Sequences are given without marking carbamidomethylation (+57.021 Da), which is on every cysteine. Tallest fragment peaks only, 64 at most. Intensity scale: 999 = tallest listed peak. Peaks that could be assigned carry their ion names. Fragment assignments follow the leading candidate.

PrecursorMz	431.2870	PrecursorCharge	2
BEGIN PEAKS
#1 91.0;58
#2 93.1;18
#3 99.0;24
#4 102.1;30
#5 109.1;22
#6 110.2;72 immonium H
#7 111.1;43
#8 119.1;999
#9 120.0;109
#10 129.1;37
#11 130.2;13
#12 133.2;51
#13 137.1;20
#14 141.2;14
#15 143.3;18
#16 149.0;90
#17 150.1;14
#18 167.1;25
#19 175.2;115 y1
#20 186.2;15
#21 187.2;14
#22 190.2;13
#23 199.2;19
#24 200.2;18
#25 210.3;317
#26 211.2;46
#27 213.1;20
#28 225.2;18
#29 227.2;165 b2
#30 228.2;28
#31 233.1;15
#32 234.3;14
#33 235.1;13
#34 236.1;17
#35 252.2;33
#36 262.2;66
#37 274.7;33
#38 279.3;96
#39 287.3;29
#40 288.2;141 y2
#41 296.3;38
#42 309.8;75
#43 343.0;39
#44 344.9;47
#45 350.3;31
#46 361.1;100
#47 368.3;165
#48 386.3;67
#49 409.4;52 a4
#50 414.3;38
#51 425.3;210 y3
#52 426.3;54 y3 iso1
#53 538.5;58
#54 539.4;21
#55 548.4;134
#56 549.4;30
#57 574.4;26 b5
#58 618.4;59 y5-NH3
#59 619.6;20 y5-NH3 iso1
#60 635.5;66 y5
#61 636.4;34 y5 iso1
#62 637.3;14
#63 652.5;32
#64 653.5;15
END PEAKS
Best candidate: LIIPHLR
Est. probability: 0.80
Next best: another sequence or form, 0.20

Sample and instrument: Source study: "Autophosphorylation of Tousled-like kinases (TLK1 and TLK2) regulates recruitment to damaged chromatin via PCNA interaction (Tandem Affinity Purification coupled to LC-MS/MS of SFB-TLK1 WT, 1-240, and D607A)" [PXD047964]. The specimen is from Homo sapiens. Sample conditions: strain: HEK293T; material: cells; treatment: tandem affinity purification with SFB-TLK1 bait; extract: streptavidin and S-protein affinity purified complexes. Digested with trypsin. The instrument was Orbitrap Fusion Lumos. The fragment scans are low resolution (about ±0.5 m/z).